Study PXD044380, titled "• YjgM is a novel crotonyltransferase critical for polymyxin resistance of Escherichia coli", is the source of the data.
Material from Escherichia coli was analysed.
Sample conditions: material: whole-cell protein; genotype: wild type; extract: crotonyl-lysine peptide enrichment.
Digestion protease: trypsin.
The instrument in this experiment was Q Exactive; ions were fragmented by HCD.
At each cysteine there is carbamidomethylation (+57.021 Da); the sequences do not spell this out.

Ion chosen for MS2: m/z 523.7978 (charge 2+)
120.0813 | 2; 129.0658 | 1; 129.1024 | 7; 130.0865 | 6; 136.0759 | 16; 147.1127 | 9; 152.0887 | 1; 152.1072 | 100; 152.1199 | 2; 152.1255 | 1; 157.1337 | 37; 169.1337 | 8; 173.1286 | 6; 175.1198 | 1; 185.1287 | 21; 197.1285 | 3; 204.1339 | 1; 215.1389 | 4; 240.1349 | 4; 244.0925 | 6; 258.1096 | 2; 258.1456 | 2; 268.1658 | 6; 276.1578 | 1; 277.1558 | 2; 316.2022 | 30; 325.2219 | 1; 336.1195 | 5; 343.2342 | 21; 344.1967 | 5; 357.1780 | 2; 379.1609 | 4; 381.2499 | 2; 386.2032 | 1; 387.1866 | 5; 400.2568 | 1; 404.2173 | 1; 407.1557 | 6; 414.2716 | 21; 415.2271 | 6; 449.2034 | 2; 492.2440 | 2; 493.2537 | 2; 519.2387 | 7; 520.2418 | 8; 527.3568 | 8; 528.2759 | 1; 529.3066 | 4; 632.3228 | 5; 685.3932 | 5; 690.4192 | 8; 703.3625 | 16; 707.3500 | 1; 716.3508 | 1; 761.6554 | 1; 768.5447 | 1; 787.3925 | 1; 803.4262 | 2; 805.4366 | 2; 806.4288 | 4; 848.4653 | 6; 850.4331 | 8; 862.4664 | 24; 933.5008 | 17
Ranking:
1. IAGDYIAK[Crotonyl]K (confident)
Calculated monoisotopic mass: 1045.5808 Da
Precursor mass error: +0.2 ppm
Share of listed intensity explained: 46%
Cleavages seen: 7 of 8
From protein: Ribose import binding protein RbsB (rbsB, P02925)
Precursor neutral mass: 1045.581 Da
Ion assignments:
129.1024: y1-H2O
130.0865: y1-NH3
136.0759: Imm-Y
147.1127: y1
157.1337: a2
185.1287: b2
244.0925: internal-AGD
325.2219: y2-H2O
336.1195: internal-GDY
343.2342: y2
357.1780: b4
381.2499: internal-IAK[Crotonyl]
407.1557: internal-AGDY
414.2716: y3
449.2034: internal-GDYI
492.2440: a5
520.2418: b5
527.3568: y4
690.4192: y5
862.4664: y7
933.5008: y8